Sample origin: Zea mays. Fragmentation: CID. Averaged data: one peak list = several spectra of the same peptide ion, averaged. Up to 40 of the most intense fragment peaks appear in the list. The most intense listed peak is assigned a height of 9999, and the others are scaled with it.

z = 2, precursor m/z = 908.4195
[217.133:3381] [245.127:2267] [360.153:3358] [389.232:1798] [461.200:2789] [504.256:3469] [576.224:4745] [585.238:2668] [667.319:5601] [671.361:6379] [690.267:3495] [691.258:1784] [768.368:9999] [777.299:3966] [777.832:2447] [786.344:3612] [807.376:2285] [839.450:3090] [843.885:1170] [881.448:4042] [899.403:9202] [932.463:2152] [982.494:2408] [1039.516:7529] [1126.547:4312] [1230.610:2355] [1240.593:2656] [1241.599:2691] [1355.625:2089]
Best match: MIDTDNSGTITYDELK, almost certain
Modifications: none; Molecular formula: C76H122N18O31S
Fragment matches: a2 217.13, b2 245.13, b3 360.15, y3 389.23, b4 461.20, y4 504.26, b5 576.22, y5 667.32, b6 690.27, y6 768.37, b7 777.30, y14-NH3++ 777.83, y14++ 786.34, y7 881.45, prec-H2O++ 899.40, y8 982.49, y9 1039.52, y10 1126.55, y11 1240.59, y11 isotope 1241.60, y12 1355.63